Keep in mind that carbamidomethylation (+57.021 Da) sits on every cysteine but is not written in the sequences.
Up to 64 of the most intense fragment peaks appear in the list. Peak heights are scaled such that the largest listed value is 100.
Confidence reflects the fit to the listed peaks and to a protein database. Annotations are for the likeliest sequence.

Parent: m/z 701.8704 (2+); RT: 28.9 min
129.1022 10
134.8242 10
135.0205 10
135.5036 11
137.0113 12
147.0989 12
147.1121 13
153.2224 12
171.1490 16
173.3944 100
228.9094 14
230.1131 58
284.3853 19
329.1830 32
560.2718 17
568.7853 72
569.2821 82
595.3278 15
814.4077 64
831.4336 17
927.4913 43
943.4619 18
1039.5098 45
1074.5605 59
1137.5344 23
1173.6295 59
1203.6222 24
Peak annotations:
  230.1131 b(2)+
  329.1830 b(3)+
  814.4077 y(8)+
  927.4913 y(9)+
  1173.6295 y(11)+
Possible peptides:
#1 TQVFLSQ[Deamidated]APTGPR - more likely than not, 80%

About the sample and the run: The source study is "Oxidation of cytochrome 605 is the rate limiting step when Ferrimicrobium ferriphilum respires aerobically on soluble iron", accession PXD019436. Species: Ferrimicrobium acidiphilum DSM 19497. Sample conditions: run type: fraction series; strain: DSM 19497; material: cells; fraction: basic reverse phase fraction 07. Enzyme: trypsin. The mass spectrometer used was Orbitrap Fusion, with HCD as the fragmentation method.